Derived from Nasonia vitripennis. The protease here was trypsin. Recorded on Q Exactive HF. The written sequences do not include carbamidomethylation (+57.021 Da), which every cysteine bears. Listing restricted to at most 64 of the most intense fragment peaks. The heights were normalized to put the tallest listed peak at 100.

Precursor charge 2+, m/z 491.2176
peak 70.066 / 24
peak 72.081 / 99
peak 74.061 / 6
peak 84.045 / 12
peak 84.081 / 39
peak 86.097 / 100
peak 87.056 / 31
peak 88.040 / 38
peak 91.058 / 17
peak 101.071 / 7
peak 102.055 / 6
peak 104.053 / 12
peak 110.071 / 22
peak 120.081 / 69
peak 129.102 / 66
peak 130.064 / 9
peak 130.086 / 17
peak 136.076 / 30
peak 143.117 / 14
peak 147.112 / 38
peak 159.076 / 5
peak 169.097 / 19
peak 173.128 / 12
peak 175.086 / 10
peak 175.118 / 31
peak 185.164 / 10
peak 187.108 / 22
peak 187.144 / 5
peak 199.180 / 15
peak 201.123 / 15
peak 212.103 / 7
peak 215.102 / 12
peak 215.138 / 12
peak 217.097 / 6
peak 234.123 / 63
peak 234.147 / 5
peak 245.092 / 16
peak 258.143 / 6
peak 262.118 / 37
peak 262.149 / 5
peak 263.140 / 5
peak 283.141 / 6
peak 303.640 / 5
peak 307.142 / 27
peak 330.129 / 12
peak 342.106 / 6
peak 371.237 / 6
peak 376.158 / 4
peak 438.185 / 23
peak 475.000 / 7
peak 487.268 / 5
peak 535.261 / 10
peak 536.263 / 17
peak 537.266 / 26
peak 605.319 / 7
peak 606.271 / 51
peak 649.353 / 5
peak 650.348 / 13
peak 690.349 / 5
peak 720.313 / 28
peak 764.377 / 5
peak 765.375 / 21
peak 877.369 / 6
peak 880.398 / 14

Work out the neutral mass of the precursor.
Neutral mass = 2 × (m/z − 1.00728) = 980.421 Da.

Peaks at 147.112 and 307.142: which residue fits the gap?
The spacing comes out at 160.030. That corresponds to cysteine (C) with carbamidomethylation, residue mass 160.031.

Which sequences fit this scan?
NFNPAMCK - 0.99

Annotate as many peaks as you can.
y1 (147.112), y2 (307.142), y3 (438.185), y5 (606.271), y5++ (303.640), y6 (720.313), b2 (262.118), b3 (376.158), y1-H2O (129.102), y1-NH3 (130.086), b2-NH3 (245.092), a1 (87.056), a2 (234.123), internal-NPA (283.141), imm. P (70.066), imm. K-NH3 (84.081), imm. M (104.053), imm. F (120.081)

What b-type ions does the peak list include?
b2 and b3.

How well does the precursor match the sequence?
Referenced to the computed m/z of 491.2177, the error is -0.2 ppm.